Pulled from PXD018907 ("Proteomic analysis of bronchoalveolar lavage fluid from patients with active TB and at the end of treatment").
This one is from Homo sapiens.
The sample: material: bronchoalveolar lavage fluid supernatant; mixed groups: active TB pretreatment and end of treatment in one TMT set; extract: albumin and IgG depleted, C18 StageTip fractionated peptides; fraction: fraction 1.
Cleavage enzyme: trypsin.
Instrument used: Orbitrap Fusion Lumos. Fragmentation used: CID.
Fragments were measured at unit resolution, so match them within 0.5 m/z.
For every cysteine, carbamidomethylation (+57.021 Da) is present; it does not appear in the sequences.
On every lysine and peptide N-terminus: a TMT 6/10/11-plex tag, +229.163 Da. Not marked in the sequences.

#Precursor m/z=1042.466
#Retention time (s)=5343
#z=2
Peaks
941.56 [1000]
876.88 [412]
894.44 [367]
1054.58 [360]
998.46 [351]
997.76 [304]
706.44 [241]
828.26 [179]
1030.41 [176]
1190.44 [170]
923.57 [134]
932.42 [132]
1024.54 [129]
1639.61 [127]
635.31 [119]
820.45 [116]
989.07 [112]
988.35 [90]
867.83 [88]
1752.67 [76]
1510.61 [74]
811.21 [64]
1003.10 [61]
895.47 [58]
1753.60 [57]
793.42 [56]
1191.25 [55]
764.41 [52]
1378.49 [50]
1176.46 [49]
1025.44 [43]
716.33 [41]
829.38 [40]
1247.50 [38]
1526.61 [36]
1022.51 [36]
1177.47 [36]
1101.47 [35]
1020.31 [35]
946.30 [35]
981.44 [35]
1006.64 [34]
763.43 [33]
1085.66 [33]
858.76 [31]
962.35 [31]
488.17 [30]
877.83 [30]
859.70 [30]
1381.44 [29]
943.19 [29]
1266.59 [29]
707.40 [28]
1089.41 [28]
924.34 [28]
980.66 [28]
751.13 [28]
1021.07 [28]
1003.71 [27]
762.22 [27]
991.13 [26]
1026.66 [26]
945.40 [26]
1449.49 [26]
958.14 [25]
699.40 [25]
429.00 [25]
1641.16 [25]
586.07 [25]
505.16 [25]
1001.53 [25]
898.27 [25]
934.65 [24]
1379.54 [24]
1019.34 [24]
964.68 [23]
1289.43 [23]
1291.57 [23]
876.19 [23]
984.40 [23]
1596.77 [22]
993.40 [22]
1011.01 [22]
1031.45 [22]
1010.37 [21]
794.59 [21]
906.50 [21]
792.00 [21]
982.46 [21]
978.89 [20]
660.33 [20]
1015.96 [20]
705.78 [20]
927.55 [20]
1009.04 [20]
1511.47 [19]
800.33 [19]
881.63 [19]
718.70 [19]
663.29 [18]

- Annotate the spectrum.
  {"y9": 1030.41, "y10": 1190.44, "y11": 1291.57, "y12": 1378.49, "y14": 1596.77, "b2": 488.17, "b3": 635.31, "b4": 706.44, "b5": 793.42, "b6": 894.44, "b7": 1054.58, "b9": 1266.59, "b11": 1510.61, "b12": 1639.61, "b13": 1752.67, "y7-H2O": 800.33, "b4 M+1": 707.40, "b5 M+1": 794.59, "b6 M+1": 895.47, "y9 M+1": 1031.45, "y10 M+1": 1191.25, "y12 M+1": 1379.54, "b11 M+1": 1511.47, "b13 M+1": 1753.60}

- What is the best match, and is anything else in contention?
  - EEFASTCPDDEEIELA 0.99

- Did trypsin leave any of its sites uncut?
  None.

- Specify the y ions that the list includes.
  y9, y10, y11, y12 and y14.